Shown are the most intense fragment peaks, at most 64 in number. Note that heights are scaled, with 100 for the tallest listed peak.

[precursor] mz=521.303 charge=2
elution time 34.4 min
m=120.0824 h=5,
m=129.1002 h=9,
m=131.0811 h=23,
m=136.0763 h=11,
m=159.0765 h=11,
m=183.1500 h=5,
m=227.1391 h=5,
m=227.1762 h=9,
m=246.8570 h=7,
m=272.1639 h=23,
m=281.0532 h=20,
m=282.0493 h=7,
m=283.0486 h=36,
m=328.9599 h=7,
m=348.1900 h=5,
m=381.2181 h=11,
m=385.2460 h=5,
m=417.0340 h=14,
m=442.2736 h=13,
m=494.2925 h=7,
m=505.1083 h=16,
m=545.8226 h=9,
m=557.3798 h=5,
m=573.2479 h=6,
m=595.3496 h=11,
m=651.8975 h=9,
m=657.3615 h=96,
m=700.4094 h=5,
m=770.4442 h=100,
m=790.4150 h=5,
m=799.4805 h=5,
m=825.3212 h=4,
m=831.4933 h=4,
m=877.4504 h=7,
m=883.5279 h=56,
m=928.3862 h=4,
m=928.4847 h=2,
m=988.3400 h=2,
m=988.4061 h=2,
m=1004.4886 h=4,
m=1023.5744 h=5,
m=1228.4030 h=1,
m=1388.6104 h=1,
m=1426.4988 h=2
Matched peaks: 381.2181 is y3 +AYK | 494.2925 is y4 +L | 657.3615 is y5 +Y | 770.4442 is y6 +L | 883.5279 is y7 +L | 442.2736 is y7++ | 159.0765 is b2 +SA | 272.1639 is b3 +L | 385.2460 is b4 +L | 131.0811 is a2 | 227.1762 is int. LL | 348.1900 is int. YLA | 136.0763 is immonium Y
Best candidate: SALLYLAYK
Est. probability: 99%
Also possible: none in contention
PTMs: none
Monoisotopic mass: 1040.5906 Da
Share of listed intensity explained: 62%
Bonds covered: 5 of 8
Taxon: Actinidia chinensis
Neutral mass: 1040.591 Da

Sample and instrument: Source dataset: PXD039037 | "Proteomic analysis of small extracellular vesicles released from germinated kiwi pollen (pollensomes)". The sample was obtained from Actinidia chinensis. Sample conditions: material: extracellular vesicles from pollen; treatment: germinated pollen; medium: germination medium (10% sucrose, boric acid, calcium nitrate). The protease here was trypsin. Data acquired on TripleTOF 6600.